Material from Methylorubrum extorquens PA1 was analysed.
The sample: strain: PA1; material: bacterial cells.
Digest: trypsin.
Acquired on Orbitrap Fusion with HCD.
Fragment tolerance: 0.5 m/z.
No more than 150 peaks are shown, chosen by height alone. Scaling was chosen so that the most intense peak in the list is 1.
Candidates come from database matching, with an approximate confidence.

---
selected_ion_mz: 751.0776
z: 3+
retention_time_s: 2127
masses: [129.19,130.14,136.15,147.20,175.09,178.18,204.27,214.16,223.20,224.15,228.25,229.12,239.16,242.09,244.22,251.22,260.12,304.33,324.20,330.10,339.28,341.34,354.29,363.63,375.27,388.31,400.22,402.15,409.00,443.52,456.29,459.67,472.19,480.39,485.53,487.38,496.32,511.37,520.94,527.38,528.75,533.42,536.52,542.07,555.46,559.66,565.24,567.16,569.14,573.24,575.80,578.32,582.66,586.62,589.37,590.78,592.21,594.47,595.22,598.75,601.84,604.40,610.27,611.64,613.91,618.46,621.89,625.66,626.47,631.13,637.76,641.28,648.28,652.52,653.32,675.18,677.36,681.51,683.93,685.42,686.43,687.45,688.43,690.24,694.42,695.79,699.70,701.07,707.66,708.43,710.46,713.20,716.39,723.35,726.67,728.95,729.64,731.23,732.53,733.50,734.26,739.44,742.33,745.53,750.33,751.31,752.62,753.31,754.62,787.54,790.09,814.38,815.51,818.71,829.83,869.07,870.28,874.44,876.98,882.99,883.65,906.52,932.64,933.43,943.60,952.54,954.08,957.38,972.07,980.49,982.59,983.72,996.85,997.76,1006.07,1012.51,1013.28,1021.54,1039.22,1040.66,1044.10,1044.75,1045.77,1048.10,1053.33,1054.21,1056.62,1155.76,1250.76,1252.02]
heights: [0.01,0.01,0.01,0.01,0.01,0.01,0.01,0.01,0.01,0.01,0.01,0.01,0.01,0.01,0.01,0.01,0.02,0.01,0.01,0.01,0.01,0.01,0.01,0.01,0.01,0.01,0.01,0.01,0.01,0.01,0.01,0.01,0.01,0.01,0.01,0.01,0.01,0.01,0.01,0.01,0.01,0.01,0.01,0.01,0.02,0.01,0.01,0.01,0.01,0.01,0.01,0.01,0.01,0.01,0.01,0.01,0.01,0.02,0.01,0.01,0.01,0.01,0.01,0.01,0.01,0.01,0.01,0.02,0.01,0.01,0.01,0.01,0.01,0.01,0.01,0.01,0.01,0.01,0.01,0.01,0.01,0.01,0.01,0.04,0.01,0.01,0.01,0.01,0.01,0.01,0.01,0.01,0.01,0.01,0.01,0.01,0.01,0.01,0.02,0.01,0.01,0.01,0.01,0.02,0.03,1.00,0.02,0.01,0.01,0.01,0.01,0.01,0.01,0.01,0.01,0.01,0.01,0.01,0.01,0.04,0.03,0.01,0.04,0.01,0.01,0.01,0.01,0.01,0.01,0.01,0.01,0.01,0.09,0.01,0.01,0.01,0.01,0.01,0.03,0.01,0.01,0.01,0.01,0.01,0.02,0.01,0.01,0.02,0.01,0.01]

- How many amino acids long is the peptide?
  Peptide length = 21 residues.

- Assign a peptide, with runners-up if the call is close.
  {"RAPAVVIQGSNEREAGEVQIK": 0.99}

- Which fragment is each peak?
  m/z 996.85: b19^2
m/z 932.64: b18^2
m/z 690.24: b13^2
m/z 882.99: b17^2
m/z 1039.22: y20-18^2
m/z 1053.33: b20^2
m/z 594.47: b6
m/z 260.12: y2
m/z 147.20: y1
m/z 130.14: y1-17
m/z 818.71: b16^2
m/z 707.66: b7
m/z 487.38: y4
m/z 754.62: b14^2
m/z 1048.10: y20^2
m/z 829.83: y15^2
m/z 388.31: y3
m/z 228.25: b2

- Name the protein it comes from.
  Histidine--tRNA ligase (hisS, A0AAX3WJ73), residues 437 to 457.

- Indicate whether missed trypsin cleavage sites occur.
  2 missed: after R1 and R13.

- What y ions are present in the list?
  y1, y2, y3, y4, y15 and y20.